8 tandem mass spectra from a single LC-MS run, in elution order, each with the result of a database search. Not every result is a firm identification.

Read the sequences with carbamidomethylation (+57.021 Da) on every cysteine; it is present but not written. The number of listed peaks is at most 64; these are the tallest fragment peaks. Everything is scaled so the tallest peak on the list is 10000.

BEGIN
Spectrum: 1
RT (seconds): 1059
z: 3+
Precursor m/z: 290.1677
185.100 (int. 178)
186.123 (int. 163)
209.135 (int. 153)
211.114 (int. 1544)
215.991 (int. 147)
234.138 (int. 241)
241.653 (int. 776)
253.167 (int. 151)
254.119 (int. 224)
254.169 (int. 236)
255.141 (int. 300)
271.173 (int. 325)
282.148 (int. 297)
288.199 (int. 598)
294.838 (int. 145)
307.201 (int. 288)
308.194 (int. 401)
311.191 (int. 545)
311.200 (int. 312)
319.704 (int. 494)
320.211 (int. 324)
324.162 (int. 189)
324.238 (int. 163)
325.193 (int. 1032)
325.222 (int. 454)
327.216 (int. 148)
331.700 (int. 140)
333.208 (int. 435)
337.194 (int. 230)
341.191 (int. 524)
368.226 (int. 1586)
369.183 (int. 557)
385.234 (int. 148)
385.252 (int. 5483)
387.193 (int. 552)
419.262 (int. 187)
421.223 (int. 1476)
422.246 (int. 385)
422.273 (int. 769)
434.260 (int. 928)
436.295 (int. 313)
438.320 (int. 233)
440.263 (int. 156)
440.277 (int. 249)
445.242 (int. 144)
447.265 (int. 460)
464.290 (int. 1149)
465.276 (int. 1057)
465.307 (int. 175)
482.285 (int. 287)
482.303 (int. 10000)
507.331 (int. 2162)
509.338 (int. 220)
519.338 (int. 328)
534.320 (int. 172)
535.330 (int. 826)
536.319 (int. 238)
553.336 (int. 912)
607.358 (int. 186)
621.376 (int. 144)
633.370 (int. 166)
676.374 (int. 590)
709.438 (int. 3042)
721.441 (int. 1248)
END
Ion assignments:
| m/z | ion |
|---|---|
| 241.653 | y4^2+ |
| 271.173 | y2-17 |
| 282.148 | b5-18^2+ |
| 288.199 | y2 |
| 308.194 | int PPL |
| 341.191 | int RSP |
| 368.226 | y3-17 |
| 369.183 | b3-18 |
| 385.252 | y3 |
| 387.193 | b3 |
| 464.290 | y4-18 |
| 465.276 | y4-17 |
| 482.303 | y4 |
| 676.374 | b6-18 |
Putative IDs:
1. [Acetyl]-TRSPPLR [75%]
2. another sequence or form [25%]

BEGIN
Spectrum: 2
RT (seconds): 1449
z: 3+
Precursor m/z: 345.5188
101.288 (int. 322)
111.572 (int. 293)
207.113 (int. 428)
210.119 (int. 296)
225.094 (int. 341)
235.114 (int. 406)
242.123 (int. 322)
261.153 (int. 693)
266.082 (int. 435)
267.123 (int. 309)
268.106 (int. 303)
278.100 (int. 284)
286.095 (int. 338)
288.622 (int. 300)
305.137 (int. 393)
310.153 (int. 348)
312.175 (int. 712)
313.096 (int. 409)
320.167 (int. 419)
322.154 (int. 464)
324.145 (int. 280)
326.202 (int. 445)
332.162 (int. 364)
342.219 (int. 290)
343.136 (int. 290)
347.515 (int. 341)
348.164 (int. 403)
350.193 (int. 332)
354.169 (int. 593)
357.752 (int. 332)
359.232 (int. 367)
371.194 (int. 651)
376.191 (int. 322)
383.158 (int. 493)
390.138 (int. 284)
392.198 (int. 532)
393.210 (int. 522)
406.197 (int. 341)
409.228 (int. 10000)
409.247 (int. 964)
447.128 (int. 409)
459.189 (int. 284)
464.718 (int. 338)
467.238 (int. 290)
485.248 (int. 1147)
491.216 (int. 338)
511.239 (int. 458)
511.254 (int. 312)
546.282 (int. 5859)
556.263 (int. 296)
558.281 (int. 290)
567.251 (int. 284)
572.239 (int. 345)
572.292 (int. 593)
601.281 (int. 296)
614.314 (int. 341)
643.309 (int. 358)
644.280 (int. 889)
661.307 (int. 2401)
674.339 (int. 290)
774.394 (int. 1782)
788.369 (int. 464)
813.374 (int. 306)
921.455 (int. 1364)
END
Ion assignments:
| m/z | ion |
|---|---|
| 235.114 | int HP |
| 261.153 | b2 |
| 312.175 | y2 |
| 322.154 | y5-18^2+ |
| 392.198 | y3-17 |
| 409.228 | y3 |
| 546.282 | y4 |
| 643.309 | y5-18 |
| 644.280 | y5-17 |
| 661.307 | y5 |
| 774.394 | y6 |
| 921.455 | y7 |
Putative IDs:
1. LFLDHPHR [99%]
PTMs: none
Calculated mass: 1033.5457 Da
Precursor mass error: -10.8 ppm
Source protein: Stalled ribosome sensor GCN1 (GCN1, Q92616)

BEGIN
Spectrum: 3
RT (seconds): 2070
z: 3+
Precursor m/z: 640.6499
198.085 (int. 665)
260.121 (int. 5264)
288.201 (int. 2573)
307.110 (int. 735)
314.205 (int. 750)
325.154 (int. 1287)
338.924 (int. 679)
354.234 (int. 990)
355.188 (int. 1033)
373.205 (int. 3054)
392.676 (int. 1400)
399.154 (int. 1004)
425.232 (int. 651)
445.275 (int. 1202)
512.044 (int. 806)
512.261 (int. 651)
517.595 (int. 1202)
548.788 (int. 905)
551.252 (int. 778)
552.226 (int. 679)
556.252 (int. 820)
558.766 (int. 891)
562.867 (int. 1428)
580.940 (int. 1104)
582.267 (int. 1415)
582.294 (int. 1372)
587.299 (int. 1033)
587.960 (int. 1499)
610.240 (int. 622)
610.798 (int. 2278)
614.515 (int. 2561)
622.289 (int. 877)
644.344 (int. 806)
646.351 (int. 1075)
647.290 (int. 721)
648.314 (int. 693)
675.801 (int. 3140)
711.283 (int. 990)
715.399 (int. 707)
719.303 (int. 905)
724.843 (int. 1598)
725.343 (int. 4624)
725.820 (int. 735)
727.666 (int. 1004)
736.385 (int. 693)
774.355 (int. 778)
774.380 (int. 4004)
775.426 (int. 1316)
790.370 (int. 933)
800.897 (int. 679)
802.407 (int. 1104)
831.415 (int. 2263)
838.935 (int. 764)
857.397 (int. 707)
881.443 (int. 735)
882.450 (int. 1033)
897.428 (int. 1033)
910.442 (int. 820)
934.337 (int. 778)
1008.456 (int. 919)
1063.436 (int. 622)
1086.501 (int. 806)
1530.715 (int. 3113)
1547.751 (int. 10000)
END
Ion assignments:
| m/z | ion |
|---|---|
| 260.121 | b3 |
| 288.201 | y2 |
| 314.205 | int TIV |
| 373.205 | b4 |
| 392.676 | y6^2+ |
| 512.261 | b10^2+ |
| 582.267 | y9^2+ |
| 587.960 | y15^3+ |
| 610.798 | y10^2+ |
| 647.290 | y5 |
| 724.843 | y12^2+ |
| 774.380 | y13^2+ |
| 881.443 | y15^2+ |
| 897.428 | y7 |
| 1008.456 | y8-18 |
| 1530.715 | y13-17 |
| 1547.751 | y13 |
Putative IDs:
1. TGTIVVEGHELHDEDIR [99%]
PTMs: none
Calculated mass: 1918.9385 Da
Precursor mass error: -5.5 ppm
Source protein: Isoleucine--tRNA ligase, cytoplasmic (IARS1, P41252)

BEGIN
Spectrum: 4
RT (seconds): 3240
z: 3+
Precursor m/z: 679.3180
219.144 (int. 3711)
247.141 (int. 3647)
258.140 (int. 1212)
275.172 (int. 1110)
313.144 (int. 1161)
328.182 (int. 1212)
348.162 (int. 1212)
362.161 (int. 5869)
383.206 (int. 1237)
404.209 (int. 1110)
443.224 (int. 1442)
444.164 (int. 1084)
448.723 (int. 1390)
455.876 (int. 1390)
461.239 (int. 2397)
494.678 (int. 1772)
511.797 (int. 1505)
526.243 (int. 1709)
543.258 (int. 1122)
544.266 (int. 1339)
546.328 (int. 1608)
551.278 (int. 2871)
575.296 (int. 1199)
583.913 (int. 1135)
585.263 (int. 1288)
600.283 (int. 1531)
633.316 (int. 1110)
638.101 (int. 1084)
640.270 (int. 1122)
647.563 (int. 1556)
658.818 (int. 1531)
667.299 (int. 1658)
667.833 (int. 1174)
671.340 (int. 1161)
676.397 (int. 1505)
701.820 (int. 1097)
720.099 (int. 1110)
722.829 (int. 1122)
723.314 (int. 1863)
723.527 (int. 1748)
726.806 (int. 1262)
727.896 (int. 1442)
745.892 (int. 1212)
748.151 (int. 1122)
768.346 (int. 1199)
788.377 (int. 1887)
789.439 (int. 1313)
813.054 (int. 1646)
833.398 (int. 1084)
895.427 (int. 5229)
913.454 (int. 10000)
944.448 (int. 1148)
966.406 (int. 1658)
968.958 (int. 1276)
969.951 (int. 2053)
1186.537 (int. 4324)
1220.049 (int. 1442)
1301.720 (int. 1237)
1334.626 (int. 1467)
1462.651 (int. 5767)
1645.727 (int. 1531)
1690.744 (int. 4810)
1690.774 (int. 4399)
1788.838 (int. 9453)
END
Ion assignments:
| m/z | ion |
|---|---|
| 247.141 | b2 |
| 258.140 | y2-17 |
| 275.172 | y2 |
| 404.209 | y3 |
| 443.224 | b4-18 |
| 448.723 | y7-17^2+ |
| 461.239 | b4 |
| 543.258 | y9^2+ |
| 551.278 | y4 |
| 585.263 | y10-17^2+ |
| 722.829 | y12-18^2+ |
| 723.314 | y12-17^2+ |
| 788.377 | y13^2+ |
| 895.427 | y15^2+ |
| 913.454 | y7 |
| 968.958 | y16^2+ |
| 1186.537 | y10 |
| 1462.651 | y12 |
| 1690.774 | y14 |
Putative IDs:
1. VFVDIEFTGDPHQFEQK [99%]
PTMs: none
Calculated mass: 2034.9687 Da
Precursor mass error: -17.9 ppm
Source protein: Ubiquitin conjugation factor E4 A (UBE4A, Q14139)

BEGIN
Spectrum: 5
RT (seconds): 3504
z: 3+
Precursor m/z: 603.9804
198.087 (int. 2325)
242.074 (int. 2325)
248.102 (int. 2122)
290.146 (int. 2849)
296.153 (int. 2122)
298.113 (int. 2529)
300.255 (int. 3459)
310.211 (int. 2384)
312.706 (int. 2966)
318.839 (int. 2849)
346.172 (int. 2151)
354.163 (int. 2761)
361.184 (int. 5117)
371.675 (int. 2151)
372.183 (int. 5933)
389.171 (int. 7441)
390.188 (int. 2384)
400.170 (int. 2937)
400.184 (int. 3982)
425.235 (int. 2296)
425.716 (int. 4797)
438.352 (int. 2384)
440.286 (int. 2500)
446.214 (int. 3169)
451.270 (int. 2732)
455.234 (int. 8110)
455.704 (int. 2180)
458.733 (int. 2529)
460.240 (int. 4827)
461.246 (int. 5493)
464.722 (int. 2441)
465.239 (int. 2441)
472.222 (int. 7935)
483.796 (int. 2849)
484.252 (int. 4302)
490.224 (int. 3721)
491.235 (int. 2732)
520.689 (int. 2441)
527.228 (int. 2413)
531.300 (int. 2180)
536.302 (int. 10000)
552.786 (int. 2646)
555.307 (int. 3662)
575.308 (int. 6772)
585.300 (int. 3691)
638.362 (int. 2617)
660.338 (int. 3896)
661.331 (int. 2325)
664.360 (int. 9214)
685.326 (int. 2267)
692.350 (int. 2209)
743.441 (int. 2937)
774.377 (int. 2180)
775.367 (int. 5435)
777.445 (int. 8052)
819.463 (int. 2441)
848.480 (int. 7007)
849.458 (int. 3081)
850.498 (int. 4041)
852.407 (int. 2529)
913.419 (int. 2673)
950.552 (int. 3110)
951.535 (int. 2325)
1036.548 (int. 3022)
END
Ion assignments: none made
Putative IDs: unassigned

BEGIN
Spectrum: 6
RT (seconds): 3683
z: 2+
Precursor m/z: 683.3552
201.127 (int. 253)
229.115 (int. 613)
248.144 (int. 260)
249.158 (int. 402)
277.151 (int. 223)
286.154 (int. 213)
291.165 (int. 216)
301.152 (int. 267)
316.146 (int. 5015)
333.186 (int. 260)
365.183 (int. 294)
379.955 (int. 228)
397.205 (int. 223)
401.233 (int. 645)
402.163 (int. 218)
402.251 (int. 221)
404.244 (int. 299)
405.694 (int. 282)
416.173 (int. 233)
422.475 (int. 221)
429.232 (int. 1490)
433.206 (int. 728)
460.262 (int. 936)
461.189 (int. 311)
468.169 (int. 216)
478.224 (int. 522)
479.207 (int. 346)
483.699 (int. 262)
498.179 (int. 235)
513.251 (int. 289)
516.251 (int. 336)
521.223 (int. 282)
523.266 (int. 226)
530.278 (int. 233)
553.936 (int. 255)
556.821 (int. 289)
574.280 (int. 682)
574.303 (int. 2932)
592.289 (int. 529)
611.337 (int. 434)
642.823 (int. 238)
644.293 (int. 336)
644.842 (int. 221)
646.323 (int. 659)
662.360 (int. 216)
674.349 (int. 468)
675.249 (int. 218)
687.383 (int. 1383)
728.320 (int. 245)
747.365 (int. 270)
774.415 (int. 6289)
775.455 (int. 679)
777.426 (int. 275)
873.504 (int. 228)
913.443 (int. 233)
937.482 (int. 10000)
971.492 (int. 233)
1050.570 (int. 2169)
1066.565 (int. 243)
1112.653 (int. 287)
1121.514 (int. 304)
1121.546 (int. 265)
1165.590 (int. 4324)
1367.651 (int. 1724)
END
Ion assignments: none made
Putative IDs: unidentified

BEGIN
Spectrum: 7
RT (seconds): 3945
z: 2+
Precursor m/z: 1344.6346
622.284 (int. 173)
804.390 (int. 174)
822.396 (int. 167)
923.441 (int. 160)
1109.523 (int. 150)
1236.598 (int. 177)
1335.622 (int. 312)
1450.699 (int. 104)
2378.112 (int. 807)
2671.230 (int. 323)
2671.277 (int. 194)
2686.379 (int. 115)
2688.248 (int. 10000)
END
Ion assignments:
| m/z | ion |
|---|---|
| 622.284 | b5 |
| 804.390 | b7-18 |
| 822.396 | b7 |
| 923.441 | b8 |
| 1109.523 | b9 |
| 1236.598 | y12 |
| 1335.622 | prec-18^2+ |
| 1450.699 | y14 |
| 2378.112 | y22 |
| 2688.248 | prec |
Putative IDs:
1. YFPDVTVTWEVDGTTQTTGIENSK [90%]
PTMs: none
Calculated mass: 2687.2603 Da
Precursor mass error: -2.1 ppm

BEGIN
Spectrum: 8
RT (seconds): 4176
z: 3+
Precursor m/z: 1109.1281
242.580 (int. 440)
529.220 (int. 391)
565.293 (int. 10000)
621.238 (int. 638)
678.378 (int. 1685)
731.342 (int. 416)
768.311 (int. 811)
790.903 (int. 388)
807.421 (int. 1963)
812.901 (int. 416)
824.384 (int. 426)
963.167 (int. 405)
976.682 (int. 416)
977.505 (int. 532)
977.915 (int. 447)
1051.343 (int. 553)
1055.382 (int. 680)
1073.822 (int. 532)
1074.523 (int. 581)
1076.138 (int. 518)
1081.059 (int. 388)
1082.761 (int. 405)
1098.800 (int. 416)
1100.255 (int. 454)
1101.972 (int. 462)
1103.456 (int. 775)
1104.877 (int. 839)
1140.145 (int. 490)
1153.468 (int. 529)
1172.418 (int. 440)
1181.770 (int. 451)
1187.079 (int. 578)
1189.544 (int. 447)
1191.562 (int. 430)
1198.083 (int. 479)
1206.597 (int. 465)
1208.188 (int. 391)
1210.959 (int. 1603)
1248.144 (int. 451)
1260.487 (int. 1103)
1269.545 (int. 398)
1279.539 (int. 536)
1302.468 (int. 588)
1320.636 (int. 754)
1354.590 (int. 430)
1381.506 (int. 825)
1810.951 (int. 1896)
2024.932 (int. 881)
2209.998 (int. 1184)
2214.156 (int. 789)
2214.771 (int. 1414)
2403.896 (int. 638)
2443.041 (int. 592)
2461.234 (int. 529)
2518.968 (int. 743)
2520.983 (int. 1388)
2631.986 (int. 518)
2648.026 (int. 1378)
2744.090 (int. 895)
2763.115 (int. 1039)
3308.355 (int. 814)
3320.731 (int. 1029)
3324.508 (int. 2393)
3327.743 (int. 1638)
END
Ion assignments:
| m/z | ion |
|---|---|
| 565.293 | y5 |
| 621.238 | b5 |
| 678.378 | y6 |
| 768.311 | b6 |
| 790.903 | y14^2+ |
| 807.421 | y7 |
| 977.505 | y9 |
| 1055.382 | b9 |
| 1074.523 | y10-17 |
| 1103.456 | prec-17^3+ |
| 1189.544 | y11-17 |
| 1206.597 | y11 |
| 1279.539 | y24^2+ |
| 1320.636 | y12 |
| 2024.932 | y19 |
| 2443.041 | y23 |
| 2518.968 | b23 |
| 2648.026 | b24 |
| 2744.090 | b25-17 |
Putative IDs:
1. DYNDLFDGDDMSNAGDFLNDNAVEIPSFSK [90%]
PTMs: none
Calculated mass: 3324.4041 Da
Precursor mass error: -12.5 ppm
Source protein: WD repeat and HMG-box DNA-binding protein 1 (WDHD1, O75717)

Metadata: The biological material was derived from Homo sapiens. Protein cleavage by trypsin.